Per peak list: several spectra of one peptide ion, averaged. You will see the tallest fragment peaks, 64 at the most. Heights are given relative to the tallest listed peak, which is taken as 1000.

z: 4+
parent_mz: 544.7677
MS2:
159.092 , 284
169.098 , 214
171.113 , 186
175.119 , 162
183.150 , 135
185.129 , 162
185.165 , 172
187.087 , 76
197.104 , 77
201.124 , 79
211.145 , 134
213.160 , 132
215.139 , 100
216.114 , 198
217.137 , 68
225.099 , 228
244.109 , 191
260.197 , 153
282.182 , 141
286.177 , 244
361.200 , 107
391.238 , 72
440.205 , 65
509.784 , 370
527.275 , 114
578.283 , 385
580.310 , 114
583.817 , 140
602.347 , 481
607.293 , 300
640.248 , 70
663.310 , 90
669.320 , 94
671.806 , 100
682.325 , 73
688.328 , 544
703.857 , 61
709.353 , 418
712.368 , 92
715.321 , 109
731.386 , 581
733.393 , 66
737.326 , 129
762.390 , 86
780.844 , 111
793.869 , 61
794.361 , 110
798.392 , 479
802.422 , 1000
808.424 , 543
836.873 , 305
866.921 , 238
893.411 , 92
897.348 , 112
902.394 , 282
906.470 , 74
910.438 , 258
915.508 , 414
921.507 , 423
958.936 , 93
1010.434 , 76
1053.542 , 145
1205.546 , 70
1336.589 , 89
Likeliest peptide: LGWSHGDQEIFTREEMIK (99%)
Mods: none; Elemental formula: C96H146N26O30S; Calculated monoisotopic mass: 2175.0419 Da; Explained intensity: 30%; Organism: Escherichia coli; Stretches of unproven order: G6-D7, Q8-E9, T12-E15, I17-K18
Peaks accounted for: {"Imm-W": 159.092, "b2": 171.113, "y2": 260.197, "y3": 391.238, "y8²⁺": 527.275, "y14³⁺": 578.283, "y9²⁺": 583.817, "y15³⁺": 607.293, "y16³⁺": 669.320, "y17³⁺": 688.328, "y11-NH3²⁺": 703.857, "y11²⁺": 712.368, "y13²⁺": 798.392, "y14²⁺": 866.921, "b15²⁺": 893.411, "y7": 906.470, "y15²⁺": 910.438, "b16²⁺": 958.936, "b9": 1010.434, "y8": 1053.542}

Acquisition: Sample source (organism): Escherichia coli. How were the ions fragmented? By HCD.